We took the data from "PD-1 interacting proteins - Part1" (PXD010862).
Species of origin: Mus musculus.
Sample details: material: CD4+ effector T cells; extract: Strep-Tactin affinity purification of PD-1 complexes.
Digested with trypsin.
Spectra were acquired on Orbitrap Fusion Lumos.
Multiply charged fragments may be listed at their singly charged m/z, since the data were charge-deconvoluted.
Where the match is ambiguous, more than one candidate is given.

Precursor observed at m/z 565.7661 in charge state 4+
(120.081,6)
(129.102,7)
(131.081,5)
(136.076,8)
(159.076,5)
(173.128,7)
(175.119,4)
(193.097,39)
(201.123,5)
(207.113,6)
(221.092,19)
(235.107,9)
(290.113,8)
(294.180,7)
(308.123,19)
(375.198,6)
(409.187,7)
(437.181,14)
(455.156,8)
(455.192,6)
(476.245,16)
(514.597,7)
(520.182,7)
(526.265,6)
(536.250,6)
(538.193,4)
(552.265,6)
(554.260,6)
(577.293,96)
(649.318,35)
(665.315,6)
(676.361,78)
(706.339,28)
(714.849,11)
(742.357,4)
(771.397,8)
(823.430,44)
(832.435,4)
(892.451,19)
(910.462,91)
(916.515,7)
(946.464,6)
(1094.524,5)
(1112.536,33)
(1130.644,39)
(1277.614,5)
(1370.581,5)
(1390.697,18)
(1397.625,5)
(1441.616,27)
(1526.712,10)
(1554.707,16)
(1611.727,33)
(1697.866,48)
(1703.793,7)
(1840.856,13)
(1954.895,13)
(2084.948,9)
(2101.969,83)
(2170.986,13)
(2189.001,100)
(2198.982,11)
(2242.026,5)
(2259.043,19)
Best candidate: ASFNHFDKDH(cam)GGALGPEEFK
Probability: 25%
Also possible: ASFNH(cam)FDKDHGGALGPEEFK (20%); ASFNHFDK(cam)DHGGALGPEEFK (15%); ASFNHFD(cam)KDHGGALGPEEFK (5%); anything else (35%)
The peaks do not settle the modification site.
Ion assignments for the first candidate: imm F (120.081) | y1-H2O (129.102) | a2 (131.081) | b2 (159.076) | y2 (294.180) | y4 (552.265) | y5 (649.318) | y6 (706.339) | b12 (1370.581) | b13 (1441.616) | a14 (1526.712) | b14 (1554.707) | b15 (1611.727) | y15 (1703.793) | y16 (1840.856) | y17 (1954.895) | y18-NH3 (2084.948) | y18 (2101.969) | y19-H2O (2170.986) | y19 (2189.001)